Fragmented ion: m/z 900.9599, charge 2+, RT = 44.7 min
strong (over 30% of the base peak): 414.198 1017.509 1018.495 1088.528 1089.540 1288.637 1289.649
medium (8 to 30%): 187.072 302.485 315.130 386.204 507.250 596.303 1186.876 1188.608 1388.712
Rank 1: VGEQVTVAPLANDTSSGR
Chance of being right: 0.90
Modified residues: none; Matched intensity: 62%; Cleavages seen: 5 of 17; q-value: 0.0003; Observed mass: 1799.905 Da; Order not fixed by the main ion series: V1-Q4, T6-V7, P9-D13, T14-R18
Ion assignments: GE internal = 187.07 | GEQ internal = 315.13 | a4 = 386.20 | b4 = 414.20 | y5 = 507.25 | b6-H2O = 596.30 | y10 = 1017.51 | y11 = 1088.53 | y11 iso1 = 1089.54 | y13 = 1288.64

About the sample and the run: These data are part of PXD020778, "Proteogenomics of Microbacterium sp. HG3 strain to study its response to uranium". Derived from Microbacterium sp. The sample: strain: HG3. Cleaved with trypsin. Acquired on Q Exactive HF.